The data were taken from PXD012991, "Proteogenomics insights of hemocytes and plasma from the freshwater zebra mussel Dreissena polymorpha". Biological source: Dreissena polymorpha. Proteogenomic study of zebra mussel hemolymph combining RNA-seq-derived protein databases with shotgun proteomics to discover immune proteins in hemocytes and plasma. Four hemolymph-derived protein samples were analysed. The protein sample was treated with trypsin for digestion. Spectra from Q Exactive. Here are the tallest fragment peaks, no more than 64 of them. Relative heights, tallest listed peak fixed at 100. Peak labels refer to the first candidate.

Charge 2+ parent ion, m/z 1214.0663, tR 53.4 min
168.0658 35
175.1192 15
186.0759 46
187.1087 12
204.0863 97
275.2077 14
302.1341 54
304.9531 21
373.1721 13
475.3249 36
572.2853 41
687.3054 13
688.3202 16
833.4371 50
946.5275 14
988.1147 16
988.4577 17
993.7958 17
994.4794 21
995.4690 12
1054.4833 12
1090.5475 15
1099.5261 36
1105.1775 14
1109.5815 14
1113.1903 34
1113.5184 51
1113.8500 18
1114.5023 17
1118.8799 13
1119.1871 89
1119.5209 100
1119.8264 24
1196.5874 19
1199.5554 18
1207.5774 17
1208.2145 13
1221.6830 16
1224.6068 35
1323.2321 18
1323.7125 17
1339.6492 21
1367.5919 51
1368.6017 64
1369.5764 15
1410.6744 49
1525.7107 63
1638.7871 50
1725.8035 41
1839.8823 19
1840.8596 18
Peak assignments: y2 +KK (275.2077), y4 +SL (475.3249), y7 +NED (833.4371), y8 +I (946.5275), y9 +Y (1109.5815), y10 +D (1224.6068), y11 +D (1339.6492), y12 +A (1410.6744), y13 +D (1525.7107), y14 +L (1638.7871), y15 +S (1725.8035), y16 +N (1839.8823), b2 +SV (187.1087), b3 +D (302.1341), b4 +A (373.1721), y10-NH3 (1207.5774), y19-H2O 2+ (1054.4833)
Match: SVDASQNSLDADDYINEDSLKK [99%]
Modified residues: none | Elemental formula: C100H159N27O43 | Mass error: +3.9 ppm | Intensity explained: 33% | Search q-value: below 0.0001 | Protein match: Ankyrin (DPMN_032706, A0A9D4RKC4) | Species: Dreissena polymorpha | Neutral mass: 2426.118 Da